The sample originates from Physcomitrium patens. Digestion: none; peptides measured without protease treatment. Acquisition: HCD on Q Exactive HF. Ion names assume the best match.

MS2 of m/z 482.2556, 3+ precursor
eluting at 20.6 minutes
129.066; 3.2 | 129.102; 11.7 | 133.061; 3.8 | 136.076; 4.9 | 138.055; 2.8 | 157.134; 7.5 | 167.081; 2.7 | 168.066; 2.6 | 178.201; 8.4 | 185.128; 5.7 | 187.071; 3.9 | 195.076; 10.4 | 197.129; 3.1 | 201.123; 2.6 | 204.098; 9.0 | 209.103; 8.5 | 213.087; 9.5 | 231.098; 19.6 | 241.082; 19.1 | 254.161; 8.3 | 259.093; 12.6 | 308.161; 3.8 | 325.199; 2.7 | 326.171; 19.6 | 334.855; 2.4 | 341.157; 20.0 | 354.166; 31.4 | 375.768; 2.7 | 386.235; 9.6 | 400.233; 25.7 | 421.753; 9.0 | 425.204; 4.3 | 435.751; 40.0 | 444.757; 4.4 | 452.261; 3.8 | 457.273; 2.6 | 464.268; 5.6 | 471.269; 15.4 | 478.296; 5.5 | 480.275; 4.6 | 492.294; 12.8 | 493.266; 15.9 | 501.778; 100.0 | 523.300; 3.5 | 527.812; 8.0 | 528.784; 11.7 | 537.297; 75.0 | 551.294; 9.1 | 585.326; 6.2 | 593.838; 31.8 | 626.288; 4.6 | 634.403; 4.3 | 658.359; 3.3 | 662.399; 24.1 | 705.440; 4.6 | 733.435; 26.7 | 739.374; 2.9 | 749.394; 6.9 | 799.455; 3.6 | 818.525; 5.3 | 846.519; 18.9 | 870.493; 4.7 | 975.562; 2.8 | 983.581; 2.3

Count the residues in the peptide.
Residues: 13.

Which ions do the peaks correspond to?
133.061 = y1, 204.098 = y2, 341.157 = y3, 551.294 = y5, 749.394 = y7, 501.778 = y9^2, 537.297 = y10^2, 593.838 = y11^2, 658.359 = y12^2, 259.093 = b2, 187.071 = y2-NH3, 493.266 = y9-NH3^2, 528.784 = y10-NH3^2, 585.326 = y11-NH3^2, 241.082 = b2-H2O, 354.166 = b3-H2O, 425.204 = b4-H2O, 231.098 = a2, 157.134 = int IA-CO, 185.128 = int IA, 209.103 = int HA, 254.161 = int PR, 325.199 = int APR, 452.261 = int PRPT, 662.399 = int PRPTPI

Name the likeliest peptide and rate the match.
EEIAPRPTPIHAN (0.99)